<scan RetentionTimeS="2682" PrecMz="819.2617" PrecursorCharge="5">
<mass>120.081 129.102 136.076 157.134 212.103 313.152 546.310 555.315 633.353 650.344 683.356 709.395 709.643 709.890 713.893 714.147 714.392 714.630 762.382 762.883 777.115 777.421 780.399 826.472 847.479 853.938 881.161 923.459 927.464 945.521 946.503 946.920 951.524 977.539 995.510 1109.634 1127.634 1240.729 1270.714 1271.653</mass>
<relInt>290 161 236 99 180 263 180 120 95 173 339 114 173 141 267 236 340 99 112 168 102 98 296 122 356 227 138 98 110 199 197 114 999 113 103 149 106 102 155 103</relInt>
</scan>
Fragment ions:
  1270.714 y22^2
  847.479 y22^3
  881.161 y23^3
  951.524 y25^3
  826.472 b7
  1127.634 b10
  1240.729 b11
  1109.634 b10-H2O
  555.315 b10-H2O^2
  313.152 int(PNT)
  136.076 immonium Y
Sequences that fit:
- EVLKLQDITSIPNTPDYIVGVTNIRGEIMPIIDLRR (confidence 60%)
Neutral mass: 4091.272 Da

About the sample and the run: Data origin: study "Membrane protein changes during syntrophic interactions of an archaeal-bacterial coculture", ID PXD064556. Organisms in this study: Nitratidesulfovibrio vulgaris str. Hildenborough and Methanococcus maripaludis S2. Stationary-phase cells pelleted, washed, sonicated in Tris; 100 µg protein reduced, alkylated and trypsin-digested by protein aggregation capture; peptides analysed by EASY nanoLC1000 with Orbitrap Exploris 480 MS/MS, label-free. The proteins underwent trypsin digestion. The measurements used Orbitrap Exploris 480 as the mass spectrometer and HCD for fragmentation.